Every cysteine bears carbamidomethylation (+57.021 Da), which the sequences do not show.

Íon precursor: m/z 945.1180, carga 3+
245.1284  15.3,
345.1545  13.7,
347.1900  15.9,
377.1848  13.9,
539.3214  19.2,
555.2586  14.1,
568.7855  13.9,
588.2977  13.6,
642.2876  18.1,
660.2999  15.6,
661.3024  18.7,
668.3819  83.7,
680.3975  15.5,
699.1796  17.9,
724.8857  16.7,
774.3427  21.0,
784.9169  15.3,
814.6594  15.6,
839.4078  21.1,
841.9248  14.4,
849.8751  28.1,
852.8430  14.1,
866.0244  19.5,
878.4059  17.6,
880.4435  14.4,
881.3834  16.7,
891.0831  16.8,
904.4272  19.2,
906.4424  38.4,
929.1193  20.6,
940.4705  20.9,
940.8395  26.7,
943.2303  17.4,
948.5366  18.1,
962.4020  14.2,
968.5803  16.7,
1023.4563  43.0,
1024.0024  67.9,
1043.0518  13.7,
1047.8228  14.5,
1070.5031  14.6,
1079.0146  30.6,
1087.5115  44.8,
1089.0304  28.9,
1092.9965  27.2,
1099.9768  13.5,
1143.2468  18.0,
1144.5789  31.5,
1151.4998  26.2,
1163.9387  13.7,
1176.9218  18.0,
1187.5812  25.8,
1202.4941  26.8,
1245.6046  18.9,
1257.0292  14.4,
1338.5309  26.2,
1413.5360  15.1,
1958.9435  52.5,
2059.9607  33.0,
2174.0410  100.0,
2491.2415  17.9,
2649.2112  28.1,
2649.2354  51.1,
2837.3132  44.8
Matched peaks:
- b3, 345.15
- b6-18, 642.29
- b6, 660.30
- y5, 668.38
- y14^2+, 841.92
- y15^2+, 906.44
- y18-17^2+, 1079.01
- y18^2+, 1087.51
- b10, 1151.50
- y20^2+, 1187.58
- y16, 1958.94
- y18, 2174.04
- y22, 2649.21
Potential peptides:
- ALCDSLQSFEDACQNQGLKPPIWR | 90%
Calculated mass: 2832.3323 Da | Mass error: -0.1 ppm | Backbone bonds with an ion: 8 of 23 | Neutral mass: 2832.332 Da | Order taken from the database: A1-L2, S5-L6, Q7-S8, D11-K19, P20-R24

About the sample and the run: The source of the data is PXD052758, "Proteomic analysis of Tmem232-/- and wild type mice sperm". The sample under study is from Mus musculus. Experimental condition: material: sperm from caudal epididymis; time: 8 weeks old; multiplexed genotypes: Tmem232 knockout and wild type. Cleavage enzyme: trypsin. Instrument | timsTOF Pro. The peak lists were processed by MaxQuant, which moves fragments of known charge to their 1+ m/z.